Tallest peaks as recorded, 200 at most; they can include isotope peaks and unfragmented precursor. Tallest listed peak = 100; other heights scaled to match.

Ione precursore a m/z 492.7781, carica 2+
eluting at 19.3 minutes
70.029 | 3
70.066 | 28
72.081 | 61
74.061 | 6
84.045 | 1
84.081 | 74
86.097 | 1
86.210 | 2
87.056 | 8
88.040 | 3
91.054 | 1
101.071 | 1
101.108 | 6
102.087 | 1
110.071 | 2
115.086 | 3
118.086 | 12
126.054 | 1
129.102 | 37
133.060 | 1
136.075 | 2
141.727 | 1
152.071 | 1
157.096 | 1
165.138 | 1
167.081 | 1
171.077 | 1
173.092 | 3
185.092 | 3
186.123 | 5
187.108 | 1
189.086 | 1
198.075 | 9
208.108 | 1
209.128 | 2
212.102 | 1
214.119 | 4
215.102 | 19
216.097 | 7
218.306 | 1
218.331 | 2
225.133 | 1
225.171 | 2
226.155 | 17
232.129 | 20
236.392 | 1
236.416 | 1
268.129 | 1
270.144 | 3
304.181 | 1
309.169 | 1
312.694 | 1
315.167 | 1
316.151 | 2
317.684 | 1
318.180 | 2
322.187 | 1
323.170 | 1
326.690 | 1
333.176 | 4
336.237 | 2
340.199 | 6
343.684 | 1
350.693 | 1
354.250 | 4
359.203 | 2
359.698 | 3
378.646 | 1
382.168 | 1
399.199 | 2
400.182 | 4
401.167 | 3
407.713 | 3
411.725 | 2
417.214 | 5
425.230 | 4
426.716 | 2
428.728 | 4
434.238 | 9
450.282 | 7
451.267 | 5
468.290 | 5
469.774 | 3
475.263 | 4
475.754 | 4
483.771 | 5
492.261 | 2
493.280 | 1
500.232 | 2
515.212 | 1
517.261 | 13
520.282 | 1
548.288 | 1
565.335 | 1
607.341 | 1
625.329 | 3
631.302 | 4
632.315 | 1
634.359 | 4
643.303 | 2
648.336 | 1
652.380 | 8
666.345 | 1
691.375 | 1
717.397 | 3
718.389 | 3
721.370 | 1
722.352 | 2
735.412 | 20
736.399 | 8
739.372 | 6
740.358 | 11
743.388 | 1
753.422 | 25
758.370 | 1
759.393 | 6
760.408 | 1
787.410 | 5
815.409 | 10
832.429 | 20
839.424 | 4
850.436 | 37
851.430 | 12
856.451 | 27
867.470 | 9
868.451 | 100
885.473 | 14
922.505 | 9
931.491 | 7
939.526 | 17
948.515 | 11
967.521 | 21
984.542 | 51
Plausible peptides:
1) KPKNPSTNV	99%
Molecular formula: C42H73N13O14
Mass error: +1.7 ppm
Share of listed intensity explained: 58%
Cleavages seen: 8 of 8
Protein match: N-acetylglucosamine-1-phosphotransferase subunits alpha/beta (GNPTAB, Q3T906)
Measured neutral mass: 983.542 Da
Peak assignments: {"118.086": "y1+", "232.129": "y2+", "333.176": "y3+", "517.261": "y5+", "631.302": "y6+", "759.393": "y7+", "856.451": "y8+", "428.728": "y8++", "226.155": "b2+", "354.250": "b3+", "468.290": "b4+", "565.335": "b5+", "652.380": "b6+", "326.690": "b6++", "753.422": "b7+", "867.470": "b8+", "434.238": "b8++", "214.119": "y2-H2O+", "215.102": "y2-NH3+", "315.167": "y3-H2O+", "316.151": "y3-NH3+", "500.232": "y5-NH3+", "839.424": "y8-NH3+", "209.128": "b2-NH3+", "336.237": "b3-H2O+", "450.282": "b4-H2O+", "451.267": "b4-NH3+", "634.359": "b6-H2O+", "317.684": "b6-H2O++", "318.180": "b6-NH3++", "735.412": "b7-H2O+", "736.399": "b7-NH3+", "850.436": "b8-NH3+", "425.230": "b8-H2O++", "101.108": "a1+", "483.771": "prec-H2O++", "984.542": "prec+", "157.096": "int PS-CO", "167.081": "int PS-H2O", "171.077": "int ST-H2O", "185.092": "int PS", "189.086": "int ST", "212.102": "int NP", "216.097": "int TN", "340.199": "int PKN", "400.182": "int NPST", "625.329": "int PKNPST", "70.066": "P immonium", "72.081": "V immonium", "74.061": "T immonium", "84.081": "K-NH3 immonium", "87.056": "N immonium"}

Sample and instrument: Source organism: Homo sapiens. Recorded for this sample: extract: MHC class I immunoprecipitated peptides. Was there a digestion step? No, the peptides were measured without protease treatment. Data were collected on orbitrap.